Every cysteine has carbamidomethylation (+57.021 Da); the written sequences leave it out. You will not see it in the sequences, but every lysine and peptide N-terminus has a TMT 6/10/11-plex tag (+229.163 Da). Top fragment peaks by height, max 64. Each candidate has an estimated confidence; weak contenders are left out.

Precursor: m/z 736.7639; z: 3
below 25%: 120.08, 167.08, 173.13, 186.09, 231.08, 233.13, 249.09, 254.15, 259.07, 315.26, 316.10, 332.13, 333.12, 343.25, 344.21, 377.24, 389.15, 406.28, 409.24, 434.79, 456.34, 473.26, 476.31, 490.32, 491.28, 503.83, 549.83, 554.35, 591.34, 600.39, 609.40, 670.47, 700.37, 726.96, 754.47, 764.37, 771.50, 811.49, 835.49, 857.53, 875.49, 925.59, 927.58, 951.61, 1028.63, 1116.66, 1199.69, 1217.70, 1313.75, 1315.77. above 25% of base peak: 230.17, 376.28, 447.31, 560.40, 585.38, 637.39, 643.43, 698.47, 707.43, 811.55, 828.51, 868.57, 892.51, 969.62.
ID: ILELLGTM[Oxidation]TVGQM[Oxidation]LAK
Confidence: confident, 99%
Mods: oxidation on M8 and oxidation on M13 | Chemical formula: C92[13C]8H176N20[15N]2O28S2 | Calculated monoisotopic mass: 2207.2675 Da | Mass error: +1.1 ppm | Backbone bonds with an ion: 15 of 15 | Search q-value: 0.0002 | Taxon: Synechococcus elongatus | Order not shown by the fragments: none
Assigned peaks: 186.09 internal-GQ | 230.17 cleaved tag | 231.08 internal-TM[Oxidation]-H2O | 249.09 internal-TM[Oxidation] | 315.26 a1 | 333.12 internal-GQM[Oxidation] | 343.25 b1 | 376.28 y1 | 447.31 y2 | 456.34 b2 | 560.40 y3 | 585.38 b3 | 643.43 y4-CH4SO | 670.47 a4 | 698.47 b4 | 707.43 y4 | 771.50 y5-CH4SO | 811.55 b5 | 828.51 y6-CH4SO | 835.49 y5 | 868.57 b6 | 875.49 y6-NH3 | 892.51 y6 | 927.58 y7-CH4SO | 951.61 b7-H2O | 969.62 b7 | 1028.63 y8-CH4SO | 1116.66 b8 | 1199.69 b9-H2O | 1217.70 b9

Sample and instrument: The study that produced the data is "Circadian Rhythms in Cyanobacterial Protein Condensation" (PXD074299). The sample was sourced from Synechococcus elongatus PCC 7942 = FACHB-805. Conditions of this sample: strain: PCC 7942; time: dusk; extract: insoluble pellet fraction. Digested with trypsin. How were the spectra acquired? On Orbitrap Fusion Lumos, using HCD.